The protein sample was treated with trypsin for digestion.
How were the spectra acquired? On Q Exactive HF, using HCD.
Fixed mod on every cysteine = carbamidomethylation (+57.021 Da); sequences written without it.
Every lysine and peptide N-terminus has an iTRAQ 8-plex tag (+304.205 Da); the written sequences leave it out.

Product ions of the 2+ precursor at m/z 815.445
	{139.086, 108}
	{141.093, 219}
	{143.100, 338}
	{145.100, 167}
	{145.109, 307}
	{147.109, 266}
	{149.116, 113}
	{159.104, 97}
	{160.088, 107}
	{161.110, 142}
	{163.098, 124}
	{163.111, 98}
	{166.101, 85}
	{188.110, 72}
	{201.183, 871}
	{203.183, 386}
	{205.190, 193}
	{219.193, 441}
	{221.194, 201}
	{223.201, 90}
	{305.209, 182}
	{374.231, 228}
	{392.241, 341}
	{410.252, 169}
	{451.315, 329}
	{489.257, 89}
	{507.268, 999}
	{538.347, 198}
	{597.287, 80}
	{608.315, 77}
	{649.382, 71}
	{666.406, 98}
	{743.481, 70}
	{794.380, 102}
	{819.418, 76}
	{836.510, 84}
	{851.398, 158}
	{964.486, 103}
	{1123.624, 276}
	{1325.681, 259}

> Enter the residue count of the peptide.
Residues: 10.

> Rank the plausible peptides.
1. SN[Deamidated]TGEGIQSK, probability 99%

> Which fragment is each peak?
b2 507.268; b1 392.241; y1 451.315; y8 1123.624; y2 538.347; whole tag 305.209; b6 851.398; b7 964.486; b5 794.380; y3 666.406; b2-H2O 489.257; y5 836.510; b3 608.315; y3-NH3 649.382

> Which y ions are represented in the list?
y1, y2, y3, y5 and y8.

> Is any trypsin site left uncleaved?
Count: 0.

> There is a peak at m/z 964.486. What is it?
Peak at m/z 964.486, assigned b7: the first 7 residues (SNTGEGI), charge 1+.

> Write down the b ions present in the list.
b1, b2, b3, b5, b6 and b7.